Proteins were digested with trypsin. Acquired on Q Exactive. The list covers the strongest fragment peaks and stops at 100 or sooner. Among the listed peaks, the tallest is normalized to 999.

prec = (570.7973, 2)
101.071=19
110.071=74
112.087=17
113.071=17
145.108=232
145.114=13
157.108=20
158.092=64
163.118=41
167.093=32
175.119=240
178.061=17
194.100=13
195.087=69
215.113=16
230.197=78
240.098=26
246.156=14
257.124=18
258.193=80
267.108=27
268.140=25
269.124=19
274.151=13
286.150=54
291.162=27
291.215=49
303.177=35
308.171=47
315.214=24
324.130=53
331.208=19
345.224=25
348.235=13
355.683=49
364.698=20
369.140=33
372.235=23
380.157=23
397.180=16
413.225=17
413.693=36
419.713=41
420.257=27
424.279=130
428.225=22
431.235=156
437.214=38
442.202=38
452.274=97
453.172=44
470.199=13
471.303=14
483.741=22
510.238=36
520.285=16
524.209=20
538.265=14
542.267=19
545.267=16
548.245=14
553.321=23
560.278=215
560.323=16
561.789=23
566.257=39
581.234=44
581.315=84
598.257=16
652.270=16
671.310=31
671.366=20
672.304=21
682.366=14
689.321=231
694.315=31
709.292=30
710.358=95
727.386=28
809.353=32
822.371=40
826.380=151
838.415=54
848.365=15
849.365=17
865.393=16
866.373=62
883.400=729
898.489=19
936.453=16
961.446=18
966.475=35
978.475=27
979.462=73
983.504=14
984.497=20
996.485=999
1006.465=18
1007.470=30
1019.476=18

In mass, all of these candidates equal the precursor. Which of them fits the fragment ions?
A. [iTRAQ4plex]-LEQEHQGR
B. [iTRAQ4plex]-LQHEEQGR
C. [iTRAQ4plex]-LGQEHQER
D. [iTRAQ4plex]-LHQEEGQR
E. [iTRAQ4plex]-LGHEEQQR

Answer: E, [iTRAQ4plex]-LGHEEQQR.

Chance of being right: 99%
Marked peaks:
175.119	y1
303.177	y2
431.235	y3
560.278	y4
689.321	y5
826.380	y6
413.693	y6++
883.400	y7
442.202	y7++
258.193	b1
315.214	b2
452.274	b3
581.315	b4
291.162	b4++
710.358	b5
355.683	b5++
838.415	b6
419.713	b6++
966.475	b7
483.741	b7++
157.108	y1-H2O
158.092	y1-NH3
286.150	y2-NH3
413.225	y3-H2O
542.267	y4-H2O
671.310	y5-H2O
809.353	y6-NH3
865.393	y7-H2O
866.373	y7-NH3
230.197	a1
424.279	a3
553.321	a4
682.366	a5
561.789	precursor-H2O++
167.093	internal-GH-CO
195.087	internal-GH
257.124	internal-QQ
267.108	internal-HE
324.130	internal-GHE
453.172	internal-GHEE
524.209	internal-HEEQ
101.071	immonium Q
110.071	immonium H
112.087	immonium R-NH3
145.108	cleaved tag